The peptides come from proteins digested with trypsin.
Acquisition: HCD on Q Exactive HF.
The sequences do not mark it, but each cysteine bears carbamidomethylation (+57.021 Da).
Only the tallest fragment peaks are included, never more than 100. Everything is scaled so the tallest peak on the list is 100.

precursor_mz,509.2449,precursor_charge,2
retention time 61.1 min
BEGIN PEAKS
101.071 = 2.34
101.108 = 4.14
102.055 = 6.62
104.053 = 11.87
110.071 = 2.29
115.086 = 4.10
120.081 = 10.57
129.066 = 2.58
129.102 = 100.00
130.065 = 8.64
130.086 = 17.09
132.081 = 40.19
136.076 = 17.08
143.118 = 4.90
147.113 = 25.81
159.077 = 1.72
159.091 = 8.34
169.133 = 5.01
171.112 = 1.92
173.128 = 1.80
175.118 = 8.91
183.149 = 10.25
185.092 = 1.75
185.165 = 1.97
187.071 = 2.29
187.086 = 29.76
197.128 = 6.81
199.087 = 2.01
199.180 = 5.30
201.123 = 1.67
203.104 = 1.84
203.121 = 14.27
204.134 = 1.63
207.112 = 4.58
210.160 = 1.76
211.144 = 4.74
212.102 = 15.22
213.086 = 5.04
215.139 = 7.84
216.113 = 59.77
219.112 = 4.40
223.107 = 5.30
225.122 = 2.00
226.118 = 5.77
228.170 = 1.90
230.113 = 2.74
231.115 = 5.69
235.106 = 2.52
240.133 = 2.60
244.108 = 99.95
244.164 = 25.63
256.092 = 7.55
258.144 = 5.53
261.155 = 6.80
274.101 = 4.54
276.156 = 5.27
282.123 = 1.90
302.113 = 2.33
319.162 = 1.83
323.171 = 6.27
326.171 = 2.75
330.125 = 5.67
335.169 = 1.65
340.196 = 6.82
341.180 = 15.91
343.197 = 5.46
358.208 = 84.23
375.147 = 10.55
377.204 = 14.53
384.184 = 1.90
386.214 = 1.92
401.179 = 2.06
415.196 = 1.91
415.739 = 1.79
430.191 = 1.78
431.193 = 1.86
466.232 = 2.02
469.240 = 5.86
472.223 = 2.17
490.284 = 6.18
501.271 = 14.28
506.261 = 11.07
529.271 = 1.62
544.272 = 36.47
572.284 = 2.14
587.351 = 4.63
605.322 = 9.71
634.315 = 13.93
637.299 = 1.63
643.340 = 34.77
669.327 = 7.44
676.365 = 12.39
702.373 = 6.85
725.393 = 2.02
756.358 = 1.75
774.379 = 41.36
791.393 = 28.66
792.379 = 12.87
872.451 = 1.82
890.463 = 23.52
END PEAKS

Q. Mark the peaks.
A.
Imm-K	101.108
Imm-E	102.055
Imm-M	104.053
y1-H2O	129.102
y1-NH3	130.086
y1	147.113
internal-GE-CO	159.077
Imm-W	159.091
internal-GE	187.071
internal-MV-CO	203.121
internal-PN	212.102
a2	216.113
internal-MV	231.115
b2	244.108
y2	261.155
y3-H2O	340.196
y3-NH3	341.180
y3	358.208
b3	375.147
y4-H2O	469.240
y8-NH3 2+	472.223
y5	544.272
y6	643.340
y7	774.379

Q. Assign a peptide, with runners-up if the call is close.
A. GWMVGEPNK
Estimated probability: 99%

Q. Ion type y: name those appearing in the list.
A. y1, y2, y3, y5, y6 and y7.